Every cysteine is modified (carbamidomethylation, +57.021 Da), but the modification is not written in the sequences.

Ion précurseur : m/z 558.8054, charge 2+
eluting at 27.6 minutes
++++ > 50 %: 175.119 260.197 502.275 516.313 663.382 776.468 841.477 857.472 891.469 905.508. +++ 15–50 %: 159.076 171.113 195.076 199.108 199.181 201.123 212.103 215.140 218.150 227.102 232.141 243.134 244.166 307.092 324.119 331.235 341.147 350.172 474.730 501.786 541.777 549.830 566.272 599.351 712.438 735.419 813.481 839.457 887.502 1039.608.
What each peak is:
y5: 516.313
y7: 776.468
y6: 663.382
y8: 905.508
y9^2: 501.786
b2: 212.103
b3: 341.147
b2-17: 195.076
y8-18: 887.502
b3-17: 324.119
y2: 218.150
y2-17: 201.123
y3: 331.235
Leading candidate: NPELFGQLAK
How sure: 99%
PTMs: none; Formula: C51H81N13O15; Calculated mass: 1115.5975 Da; Precursor error: -1.1 ppm; Cleavages seen: 7 of 9; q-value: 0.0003; Source protein: Carbonic anhydrase (LOC104249330, A0A1U7YXZ6); Location: 90-99; Neutral mass: 1115.596 Da

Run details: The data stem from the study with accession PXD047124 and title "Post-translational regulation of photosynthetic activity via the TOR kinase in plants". The sample analysed here came from Nicotiana benthamiana. Sample conditions: material: leaf; treatment: biotin labelling; time: 2 h; extract: streptavidin enrichment of biotinylated proteins. Digestion protease: trypsin. MS/MS on Q Exactive, fragmentation by HCD.